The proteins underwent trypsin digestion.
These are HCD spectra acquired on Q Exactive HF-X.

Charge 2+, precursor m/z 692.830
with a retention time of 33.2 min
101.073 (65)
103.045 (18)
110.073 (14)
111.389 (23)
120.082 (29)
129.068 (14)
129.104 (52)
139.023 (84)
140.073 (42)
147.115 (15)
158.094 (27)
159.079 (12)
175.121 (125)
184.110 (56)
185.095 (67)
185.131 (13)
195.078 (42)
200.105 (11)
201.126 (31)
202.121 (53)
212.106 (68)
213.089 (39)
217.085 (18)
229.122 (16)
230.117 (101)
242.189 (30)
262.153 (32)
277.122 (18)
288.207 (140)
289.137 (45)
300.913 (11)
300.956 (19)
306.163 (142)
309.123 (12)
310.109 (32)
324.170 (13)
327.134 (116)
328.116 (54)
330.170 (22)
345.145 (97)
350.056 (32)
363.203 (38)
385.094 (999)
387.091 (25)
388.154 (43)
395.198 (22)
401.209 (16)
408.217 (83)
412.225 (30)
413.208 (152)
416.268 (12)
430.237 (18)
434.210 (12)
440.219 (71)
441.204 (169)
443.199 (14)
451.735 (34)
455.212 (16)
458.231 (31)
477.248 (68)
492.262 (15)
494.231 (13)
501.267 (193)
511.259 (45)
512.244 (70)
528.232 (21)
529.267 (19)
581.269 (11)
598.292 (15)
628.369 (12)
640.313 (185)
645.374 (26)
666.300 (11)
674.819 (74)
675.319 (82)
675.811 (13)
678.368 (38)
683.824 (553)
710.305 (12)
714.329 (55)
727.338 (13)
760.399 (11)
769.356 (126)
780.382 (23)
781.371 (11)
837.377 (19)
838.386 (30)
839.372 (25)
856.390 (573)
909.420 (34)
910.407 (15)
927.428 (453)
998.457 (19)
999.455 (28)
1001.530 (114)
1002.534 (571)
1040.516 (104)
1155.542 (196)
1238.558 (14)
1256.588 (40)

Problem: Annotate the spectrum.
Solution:
y1: 175.121
y2: 262.153
y3: 363.203
y4: 477.248
y5: 640.313
y6: 769.356
y7: 856.390
y8: 927.428
y9: 1040.516
y10: 1155.542
y11: 1256.588
b2: 230.117
b3: 345.145
b4: 458.231
b5: 529.267
y1-NH3: 158.094
y7-H2O: 838.386
y7-NH3: 839.372
y8-H2O: 909.420
y8-NH3: 910.407
y8-H2O 2+: 455.212
b2-H2O: 212.106
b2-NH3: 213.089
b3-H2O: 327.134
b3-NH3: 328.116
b4-H2O: 440.219
b4-NH3: 441.204
b5-H2O: 511.259
b5-NH3: 512.244
b6-H2O: 598.292
b7-H2O: 727.338
a1: 101.073
a2: 202.121
a4: 430.237
p-H2O 2+: 683.824
internal-AS: 159.079
internal-LA: 185.131
internal-DL-CO: 201.126
internal-TD: 217.085
internal-DL: 229.122
internal-TDL: 330.170
internal-TDLA: 401.209

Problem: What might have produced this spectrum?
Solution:
1) QTDLASEYNTSR 99%

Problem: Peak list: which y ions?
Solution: y1, y2, y3, y4, y5, y6, y7, y8, y9, y10 and y11.

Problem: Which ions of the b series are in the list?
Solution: b2, b3, b4 and b5.